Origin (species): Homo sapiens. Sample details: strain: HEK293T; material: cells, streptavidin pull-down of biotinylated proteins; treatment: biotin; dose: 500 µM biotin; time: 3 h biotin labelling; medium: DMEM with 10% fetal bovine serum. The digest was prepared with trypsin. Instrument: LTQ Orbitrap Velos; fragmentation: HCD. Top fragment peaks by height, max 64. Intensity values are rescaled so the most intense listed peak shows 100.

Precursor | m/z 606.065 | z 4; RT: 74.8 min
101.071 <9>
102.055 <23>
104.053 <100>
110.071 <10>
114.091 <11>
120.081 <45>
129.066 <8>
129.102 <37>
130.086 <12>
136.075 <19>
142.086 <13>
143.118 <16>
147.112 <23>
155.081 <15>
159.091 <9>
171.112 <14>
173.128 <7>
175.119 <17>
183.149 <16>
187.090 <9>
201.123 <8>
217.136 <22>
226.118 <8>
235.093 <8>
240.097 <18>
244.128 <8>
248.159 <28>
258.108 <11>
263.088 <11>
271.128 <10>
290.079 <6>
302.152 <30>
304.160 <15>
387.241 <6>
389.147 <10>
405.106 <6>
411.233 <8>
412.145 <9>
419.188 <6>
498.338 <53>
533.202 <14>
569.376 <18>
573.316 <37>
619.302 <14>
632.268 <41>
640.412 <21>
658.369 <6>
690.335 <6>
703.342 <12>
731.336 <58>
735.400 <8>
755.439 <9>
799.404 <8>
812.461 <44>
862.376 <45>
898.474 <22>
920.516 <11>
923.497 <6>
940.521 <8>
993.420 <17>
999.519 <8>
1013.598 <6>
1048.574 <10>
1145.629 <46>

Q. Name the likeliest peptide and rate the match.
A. KDC(cam)EVVMMIGLPGAGKTTWVTK - secure

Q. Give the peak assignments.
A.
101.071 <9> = int GA-CO
102.055 <23> = immonium E
104.053 <100> = immonium M
110.071 <10> = n/a
114.091 <11> = n/a
120.081 <45> = n/a
129.066 <8> = int GA
129.102 <37> = y1-H2O+
130.086 <12> = y1-NH3+
136.075 <19> = n/a
142.086 <13> = n/a
143.118 <16> = int IG-CO
147.112 <23> = y1+
155.081 <15> = int PG
159.091 <9> = immonium W
171.112 <14> = int IG
173.128 <7> = int VT-CO
175.119 <17> = n/a
183.149 <16> = n/a
187.090 <9> = n/a
201.123 <8> = int VT
217.136 <22> = n/a
226.118 <8> = b2-H2O+
235.093 <8> = int MM-CO
240.097 <18> = n/a
244.128 <8> = b2+
248.159 <28> = y2+
258.108 <11> = n/a
263.088 <11> = int MM
271.128 <10> = n/a
290.079 <6> = int C(cam)E
302.152 <30> = int MIG
304.160 <15> = n/a
387.241 <6> = n/a
389.147 <10> = int C(cam)EV
405.106 <6> = int DC(cam)E
411.233 <8> = int PGAGK
412.145 <9> = n/a
419.188 <6> = n/a
498.338 <53> = n/a
533.202 <14> = b4+
569.376 <18> = n/a
573.316 <37> = y11++
619.302 <14> = n/a
632.268 <41> = b5+
640.412 <21> = n/a
658.369 <6> = y13++
690.335 <6> = n/a
703.342 <12> = a6+
731.336 <58> = b6+
735.400 <8> = y6+
755.439 <9> = n/a
799.404 <8> = n/a
812.461 <44> = n/a
862.376 <45> = b7+
898.474 <22> = n/a
920.516 <11> = y8+
923.497 <6> = n/a
940.521 <8> = n/a
993.420 <17> = b8+
999.519 <8> = n/a
1013.598 <6> = n/a
1048.574 <10> = y10+
1145.629 <46> = y11+

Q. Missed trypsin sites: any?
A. n = 2; after K1 and K16.

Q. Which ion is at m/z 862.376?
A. That peak, m/z 862.376, is b7+: the first 7 residues (KDCEVVM), charge 1+.